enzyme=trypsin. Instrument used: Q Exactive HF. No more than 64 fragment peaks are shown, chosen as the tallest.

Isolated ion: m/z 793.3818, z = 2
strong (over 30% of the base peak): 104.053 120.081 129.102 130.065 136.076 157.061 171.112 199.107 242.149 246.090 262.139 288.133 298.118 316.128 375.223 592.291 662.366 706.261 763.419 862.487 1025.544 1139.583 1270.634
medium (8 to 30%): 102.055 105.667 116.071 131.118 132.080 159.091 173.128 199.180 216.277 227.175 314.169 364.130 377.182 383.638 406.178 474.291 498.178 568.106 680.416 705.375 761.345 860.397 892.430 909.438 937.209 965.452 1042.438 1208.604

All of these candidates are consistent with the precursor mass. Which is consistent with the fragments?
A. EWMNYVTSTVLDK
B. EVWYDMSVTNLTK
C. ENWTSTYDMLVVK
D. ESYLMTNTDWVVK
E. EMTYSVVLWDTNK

Option A: EWMNYVTSTVLDK. Number of matched b and y ions: 10 for A, 0 for B, 0 for C, 0 for D and 0 for E.

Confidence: 99%
Peaks accounted for: 262.139 [y2], 375.223 [y3], 474.291 [y4], 662.366 [y6], 763.419 [y7], 862.487 [y8], 1025.544 [y9], 1139.583 [y10], 1270.634 [y11], 316.128 [b2], 129.102 [y1-H2O], 298.118 [b2-H2O], 706.261 [b5-H2O], 102.055 [a1], 288.133 [a2], 246.090 [internal MN], 377.182 [internal NYV], 104.053 [M immonium], 136.076 [Y immonium], 159.091 [W immonium]